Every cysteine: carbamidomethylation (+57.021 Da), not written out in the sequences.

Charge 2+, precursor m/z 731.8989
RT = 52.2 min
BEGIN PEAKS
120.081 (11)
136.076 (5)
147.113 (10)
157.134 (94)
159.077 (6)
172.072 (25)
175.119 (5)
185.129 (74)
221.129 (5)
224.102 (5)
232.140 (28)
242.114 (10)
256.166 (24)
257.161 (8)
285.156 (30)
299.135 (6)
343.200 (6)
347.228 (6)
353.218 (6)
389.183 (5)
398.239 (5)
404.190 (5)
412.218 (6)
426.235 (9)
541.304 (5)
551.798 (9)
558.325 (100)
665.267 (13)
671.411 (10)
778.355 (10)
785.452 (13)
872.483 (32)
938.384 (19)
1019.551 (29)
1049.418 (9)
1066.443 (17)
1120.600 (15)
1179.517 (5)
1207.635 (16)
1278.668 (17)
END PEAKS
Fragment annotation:
147.113 → y1
347.228 → y3
558.325 → y5
671.411 → y6
785.452 → y7
872.483 → y8
1019.551 → y9
1120.600 → y10
1207.635 → y11
1278.668 → y12
185.129 → b2
256.166 → b3
343.200 → b4
541.304 → y5-NH3
551.798 → y10-H2O++
426.235 → b5-H2O
157.134 → a2
159.077 → int(AS)
299.135 → int(PNS)
412.218 → int(SNIP)
120.081 → immonium F
Plausible peptides:
#1 AIASTFSNIPNSLK: 0.99
Modified residues: none; Elemental formula: C65H107N17O21; Theoretical neutral mass: 1461.7827 Da; Intensity explained: 70%; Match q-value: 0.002; Neutral mass: 1461.783 Da; Peptide ends: one end was not made by the enzyme; Stretches of unproven order: A1-I2, P10-N11, S12-L13

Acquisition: The sample comes from Felis catus. Sample conditions: strain: domestic short hair; material: kidney; health: AA amyloidosis with renal failure; setting: animal shelter. Proteins were cut into peptides with trypsin. Which instrument and fragmentation? Q Exactive and HCD.